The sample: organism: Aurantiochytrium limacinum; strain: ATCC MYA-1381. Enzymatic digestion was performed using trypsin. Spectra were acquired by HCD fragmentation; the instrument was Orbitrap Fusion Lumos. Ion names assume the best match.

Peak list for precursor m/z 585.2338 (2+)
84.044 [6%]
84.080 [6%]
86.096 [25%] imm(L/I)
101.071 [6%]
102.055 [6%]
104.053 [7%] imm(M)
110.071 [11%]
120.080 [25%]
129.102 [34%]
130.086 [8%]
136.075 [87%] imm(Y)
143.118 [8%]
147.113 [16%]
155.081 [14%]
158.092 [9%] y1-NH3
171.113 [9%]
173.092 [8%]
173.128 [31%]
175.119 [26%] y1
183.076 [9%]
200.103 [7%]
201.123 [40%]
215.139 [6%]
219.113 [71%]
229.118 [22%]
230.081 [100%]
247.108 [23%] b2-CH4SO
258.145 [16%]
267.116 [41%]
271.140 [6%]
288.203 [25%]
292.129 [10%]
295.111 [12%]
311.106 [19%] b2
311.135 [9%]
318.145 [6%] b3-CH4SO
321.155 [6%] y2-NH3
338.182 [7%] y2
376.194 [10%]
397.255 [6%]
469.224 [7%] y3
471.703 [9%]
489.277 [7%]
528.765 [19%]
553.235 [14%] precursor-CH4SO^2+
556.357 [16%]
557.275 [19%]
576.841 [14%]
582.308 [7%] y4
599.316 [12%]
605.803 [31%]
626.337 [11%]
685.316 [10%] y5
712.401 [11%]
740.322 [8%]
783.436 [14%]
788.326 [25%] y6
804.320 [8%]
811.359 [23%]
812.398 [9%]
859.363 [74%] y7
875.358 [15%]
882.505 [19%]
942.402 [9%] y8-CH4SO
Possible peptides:
1. YM(+15.99)ACCLMYR: 99%
Mods: oxidation on M2; Monoisotopic mass: 1168.4538 Da; Intensity explained: 30%; Backbone bonds with an ion: 7 of 8; Precursor neutral mass: 1168.453 Da; Residues the ladder does not order: Y1-M2